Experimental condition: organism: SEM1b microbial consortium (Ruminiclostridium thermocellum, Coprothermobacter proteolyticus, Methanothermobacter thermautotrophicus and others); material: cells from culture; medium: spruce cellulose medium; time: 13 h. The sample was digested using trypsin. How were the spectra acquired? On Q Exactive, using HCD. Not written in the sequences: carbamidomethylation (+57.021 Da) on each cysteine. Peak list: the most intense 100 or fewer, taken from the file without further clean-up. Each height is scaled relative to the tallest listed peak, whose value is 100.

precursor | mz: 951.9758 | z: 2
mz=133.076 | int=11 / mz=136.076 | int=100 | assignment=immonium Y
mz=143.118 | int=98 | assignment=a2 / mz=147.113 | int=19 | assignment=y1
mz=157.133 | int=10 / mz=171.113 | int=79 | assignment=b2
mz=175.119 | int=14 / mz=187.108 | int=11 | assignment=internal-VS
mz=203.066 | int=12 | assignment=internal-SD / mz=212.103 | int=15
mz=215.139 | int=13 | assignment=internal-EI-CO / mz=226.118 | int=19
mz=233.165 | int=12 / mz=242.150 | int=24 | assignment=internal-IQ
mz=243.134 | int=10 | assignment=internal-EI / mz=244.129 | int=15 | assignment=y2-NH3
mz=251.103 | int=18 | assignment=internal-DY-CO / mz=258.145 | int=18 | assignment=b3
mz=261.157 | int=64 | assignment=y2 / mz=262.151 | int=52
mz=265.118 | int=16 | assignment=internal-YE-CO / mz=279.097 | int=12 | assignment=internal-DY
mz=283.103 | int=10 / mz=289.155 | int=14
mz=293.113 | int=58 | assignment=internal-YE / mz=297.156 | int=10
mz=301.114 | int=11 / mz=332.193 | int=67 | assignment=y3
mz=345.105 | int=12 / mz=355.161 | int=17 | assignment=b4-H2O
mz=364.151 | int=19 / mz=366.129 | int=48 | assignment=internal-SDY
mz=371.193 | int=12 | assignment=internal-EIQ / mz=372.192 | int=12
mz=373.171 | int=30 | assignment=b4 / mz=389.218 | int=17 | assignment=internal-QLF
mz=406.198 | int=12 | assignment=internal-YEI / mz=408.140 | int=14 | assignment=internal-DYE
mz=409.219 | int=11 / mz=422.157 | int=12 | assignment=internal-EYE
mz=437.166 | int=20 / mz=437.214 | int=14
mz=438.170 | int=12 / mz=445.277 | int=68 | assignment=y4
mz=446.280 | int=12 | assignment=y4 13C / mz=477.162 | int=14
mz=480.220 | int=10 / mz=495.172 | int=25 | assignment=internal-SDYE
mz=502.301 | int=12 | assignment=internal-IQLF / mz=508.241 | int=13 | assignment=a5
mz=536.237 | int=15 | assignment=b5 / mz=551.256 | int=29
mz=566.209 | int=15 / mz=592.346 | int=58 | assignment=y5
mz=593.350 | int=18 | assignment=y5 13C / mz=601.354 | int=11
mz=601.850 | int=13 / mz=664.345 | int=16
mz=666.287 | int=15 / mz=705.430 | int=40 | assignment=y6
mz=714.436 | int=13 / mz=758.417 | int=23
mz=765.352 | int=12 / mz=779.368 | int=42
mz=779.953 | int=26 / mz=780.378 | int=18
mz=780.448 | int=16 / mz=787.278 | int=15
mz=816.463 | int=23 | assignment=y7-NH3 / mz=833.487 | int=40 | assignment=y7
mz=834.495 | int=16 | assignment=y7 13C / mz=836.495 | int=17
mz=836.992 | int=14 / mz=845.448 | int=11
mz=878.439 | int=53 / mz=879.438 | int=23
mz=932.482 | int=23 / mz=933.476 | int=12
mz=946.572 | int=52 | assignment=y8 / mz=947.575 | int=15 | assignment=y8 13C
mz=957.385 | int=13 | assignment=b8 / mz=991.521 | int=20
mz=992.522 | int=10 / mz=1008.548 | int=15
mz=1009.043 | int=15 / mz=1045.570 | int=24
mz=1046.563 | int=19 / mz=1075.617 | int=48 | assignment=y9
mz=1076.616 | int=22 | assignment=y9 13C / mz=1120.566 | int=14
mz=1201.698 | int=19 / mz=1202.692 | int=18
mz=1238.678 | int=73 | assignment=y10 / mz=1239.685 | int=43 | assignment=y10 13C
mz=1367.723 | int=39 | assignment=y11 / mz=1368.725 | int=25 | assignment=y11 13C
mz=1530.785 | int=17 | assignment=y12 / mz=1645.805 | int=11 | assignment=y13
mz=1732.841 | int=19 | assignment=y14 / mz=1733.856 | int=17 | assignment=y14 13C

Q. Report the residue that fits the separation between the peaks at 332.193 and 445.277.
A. Gap: 113.084 | Match: leucine or isoleucine (L/I) | Residue mass: 113.084

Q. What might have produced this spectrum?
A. AVSDYEYEIQLFLANK, probability 0.99

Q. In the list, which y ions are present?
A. y1, y2, y3, y4, y5, y6, y7, y8, y9, y10, y11, y12, y13 and y14.